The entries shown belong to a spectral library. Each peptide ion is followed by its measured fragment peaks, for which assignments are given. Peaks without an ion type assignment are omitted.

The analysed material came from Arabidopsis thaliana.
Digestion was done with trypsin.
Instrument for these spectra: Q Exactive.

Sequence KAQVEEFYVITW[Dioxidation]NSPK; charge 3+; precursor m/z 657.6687
445.237 44.82 <y4>, 489.241 8.98 <b8-H2O 2+>, 556.311 8.62 <b5>, 663.312 17.32 <y5>, 685.354 30.88 <b6>, 746.348 21.56 <y6-H2O>,
764.361 59.62 <y6>, 832.422 85.21 <b7>, 859.432 24.93 <y7-H2O>, 877.442 68.70 <y7>, 976.509 30.10 <y8>, 995.486 100.00 <b8>,
1094.555 65.92 <b9>
How sure: probable, 90%

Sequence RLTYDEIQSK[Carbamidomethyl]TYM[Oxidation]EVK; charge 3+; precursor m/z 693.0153
522.258 3.36 <y4>, 529.766 6.24 <y8 2+>, 534.313 5.46 <b4>, 585.283 9.78 <y9-NH3 2+>, 621.322 3.32 <y5-CH4SO>, 632.310 4.79 <b5-NH3>,
649.335 34.01 <b5>, 685.323 8.56 <y5>, 687.348 19.95 <p-NH3 3+>, 696.858 9.09 <b11 2+>, 722.378 10.48 <y6-CH4SO>, 750.375 13.24 <a6>,
769.385 6.92 <b12-H2O 2+>, 778.377 100.00 <b6>, 786.371 17.76 <y6>, 851.912 9.59 <b13 2+>, 863.465 9.37 <a7>, 891.462 45.02 <b7>,
916.433 20.78 <b14 2+>, 971.487 7.85 <y7>, 994.520 17.42 <y8-CH4SO>, 1019.518 30.18 <b8>, 1058.521 28.37 <y8>, 1088.542 6.73 <b9-H2O>,
1106.545 14.17 <b9>, 1186.576 11.13 <y9>
How sure: probable, 90%